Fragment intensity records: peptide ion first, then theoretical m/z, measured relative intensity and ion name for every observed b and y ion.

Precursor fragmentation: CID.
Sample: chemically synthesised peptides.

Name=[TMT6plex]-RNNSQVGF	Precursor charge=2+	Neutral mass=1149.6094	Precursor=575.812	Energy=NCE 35
m/z	rel_int %	Ion
166.086	2	y1
223.108	7	y2
322.176	4	y3
351.198	5	b4 2+
386.271	5	b1
415.228	100	b5 2+
450.235	2	y4
464.762	61	b6 2+
493.272	44	b7 2+
500.314	3	b2
537.267	2	y5
614.357	4	b3
701.389	4	b4
829.448	19	b5
928.516	6	b6
985.538	3	b7

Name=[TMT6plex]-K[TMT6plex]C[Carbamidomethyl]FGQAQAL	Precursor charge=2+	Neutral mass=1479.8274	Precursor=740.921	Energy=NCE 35
m/z	rel_int %	Ion
476.278	2	b4 2+
540.307	18	b5 2+
575.826	23	b6 2+
587.315	4	y6
639.855	100	b7 2+
675.374	78	b8 2+
894.414	3	y8
951.549	2	b4
1079.607	5	b5
1150.644	5	b6

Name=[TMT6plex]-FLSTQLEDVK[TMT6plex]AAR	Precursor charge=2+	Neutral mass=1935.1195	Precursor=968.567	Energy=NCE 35
m/z	rel_int %	Ion
317.193	2	y3
377.239	14	b1
490.323	14	b2
577.355	11	b3
674.451	5	y4
678.402	7	b4
680.393	2	y10 2+
723.909	2	y11 2+
773.519	100	y5
780.451	8	y12 2+
806.461	21	b5
810.474	9	b10 2+
845.993	9	b11 2+
881.511	20	b12 2+
888.546	22	y6
919.545	13	b6
1017.589	12	y7
1048.588	19	b7
1130.673	16	y8
1163.615	80	b8
1258.732	8	y9
1262.683	4	b9
1359.779	14	y10
1446.811	23	y11
1559.895	18	y12
1619.941	3	b10
1690.978	2	b11
1762.015	7	b12

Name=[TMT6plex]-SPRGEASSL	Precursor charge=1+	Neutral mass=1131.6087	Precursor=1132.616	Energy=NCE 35
m/z	rel_int %	Ion
317.202	3	b1
414.255	3	b2
563.267	2	y6
570.356	44	b3
627.378	10	b4
719.368	8	y7
756.420	100	b5
816.421	83	y8
827.457	13	b6
914.489	17	b7
1001.521	52	b8

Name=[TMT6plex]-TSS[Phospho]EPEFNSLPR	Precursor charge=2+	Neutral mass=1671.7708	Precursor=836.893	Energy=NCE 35
m/z	rel_int %	Ion
272.172	8	y2
331.218	10	b1
385.256	2	y3
418.250	9	b2
431.725	1	y7 2+
472.288	8	y4
544.772	12	y9 2+
585.248	3	b3
586.331	19	y5
628.271	2	y10 2+
671.787	4	y11 2+
714.291	18	b4
733.399	53	y6
811.344	6	b5
862.442	2	y7
940.386	11	b6
959.495	100	y8
1087.455	9	b7
1088.537	59	y9
1201.498	8	b8
1255.535	4	y10
1288.530	1	b9
1342.568	3	y11
1401.614	7	b10
1498.666	3	b11

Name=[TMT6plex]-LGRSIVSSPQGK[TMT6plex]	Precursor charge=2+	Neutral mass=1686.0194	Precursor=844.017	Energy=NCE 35
m/z	rel_int %	Ion
343.254	8	b1
376.276	32	y1
400.276	6	b2
428.284	4	b6 2+
433.297	46	y2
515.316	3	b8 2+
522.816	10	y8 2+
556.377	21	b3
561.356	8	y3
563.843	14	b9 2+
566.332	4	y9 2+
627.872	3	b10 2+
643.409	24	b4
644.383	21	y10 2+
656.383	21	b11 2+
658.409	100	y4
672.893	25	y11 2+
745.441	36	y5
756.493	67	b5
832.473	43	y6
855.561	15	b6
931.541	29	y7
942.593	15	b7
1029.625	33	b8
1044.625	10	y8
1126.678	6	b9
1131.657	25	y9
1254.737	21	b10
1287.758	3	y10
1311.758	32	b11
1344.780	17	y11

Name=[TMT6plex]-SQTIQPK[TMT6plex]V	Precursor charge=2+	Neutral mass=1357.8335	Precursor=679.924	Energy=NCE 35
m/z	rel_int %	Ion
317.202	9	b1
445.261	14	b2
475.344	9	y2
546.308	26	b3
572.397	100	y3
621.385	83	b7 2+
659.393	89	b4
700.456	14	y4
787.451	77	b5
813.540	14	y5
914.587	17	y6
1042.646	9	y7

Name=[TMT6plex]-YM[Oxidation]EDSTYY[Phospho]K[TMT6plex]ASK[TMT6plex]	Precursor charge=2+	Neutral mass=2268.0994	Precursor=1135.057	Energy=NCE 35
m/z	rel_int %	Ion
376.276	10	y1
393.234	6	b1
463.308	7	y2
534.345	7	y3
540.269	5	b2
649.352	2	y6 2+
669.312	9	b3
699.875	2	y7 2+
743.391	11	y8 2+
784.339	86	b4
800.905	4	y9 2+
865.426	1	y10 2+
868.388	2	b9 2+
871.370	6	b5
891.603	15	y4
903.907	3	b10 2+
938.944	9	y11 2+
947.423	7	b11 2+
972.418	9	b6
1297.696	4	y6
1378.511	1	b8
1398.743	7	y7
1485.776	100	y8
1600.802	11	y9
1729.845	1	y10
1735.769	3	b9
1806.806	4	b10
1876.880	4	y11

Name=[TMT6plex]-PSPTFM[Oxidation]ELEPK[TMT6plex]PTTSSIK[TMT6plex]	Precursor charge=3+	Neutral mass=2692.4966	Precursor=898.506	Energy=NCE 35
m/z	rel_int %	Ion
376.276	5	y1
414.255	2	b2
489.360	2	y2
708.945	25	y9 2+
764.472	5	y5
773.466	5	y10 2+
830.008	8	y11 2+
866.473	100	b11 2+
962.572	15	y7
1140.632	2	y16 2+
1277.629	5	b9
1416.883	2	y9

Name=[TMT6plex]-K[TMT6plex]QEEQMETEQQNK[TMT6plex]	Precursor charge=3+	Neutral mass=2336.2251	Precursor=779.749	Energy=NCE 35
m/z	rel_int %	Ion
376.276	3	y1
422.768	2	b3 2+
487.290	3	b4 2+
490.319	4	y2
551.319	10	b5 2+
587.428	1	b1
616.839	5	b6 2+
618.377	6	y3
681.360	12	b7 2+
682.838	3	y9 2+
715.487	4	b2
731.884	5	b8 2+
746.436	35	y4
747.359	100	y10 2+
796.406	6	b9 2+
844.529	2	b3
860.435	8	b10 2+
875.478	3	y5
924.464	5	b11 2+
973.572	1	b4
976.526	3	y6
981.486	3	b12 2+
1101.630	1	b5
1105.569	1	y7

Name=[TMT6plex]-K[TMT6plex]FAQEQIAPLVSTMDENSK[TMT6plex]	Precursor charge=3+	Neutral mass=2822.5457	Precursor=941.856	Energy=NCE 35
m/z	rel_int %	Ion
376.276	4	y1
463.308	3	y2
467.300	3	b4 2+
531.821	10	b5 2+
577.351	6	y3
587.428	3	b1
595.850	29	b6 2+
652.392	46	b7 2+
687.911	100	b8 2+
706.393	9	y4
725.376	14	y11 2+
734.497	1	b2
736.437	6	b9 2+
760.895	3	y12 2+
792.979	29	b10 2+
805.534	2	b3
821.420	14	y5
842.514	27	b11 2+
886.030	9	b12 2+
933.592	1	b4
952.461	9	y6
1002.074	2	b14 2+
1053.508	10	y7
1059.587	8	b15 2+
1062.635	3	b5
1124.108	4	b16 2+
1140.540	29	y8
1181.130	3	b17 2+
1190.693	5	b6
1224.646	3	b18 2+
1239.609	8	y9
1303.777	8	b7
1352.693	2	y10
1374.815	18	b8
1449.746	24	y11
1520.783	5	y12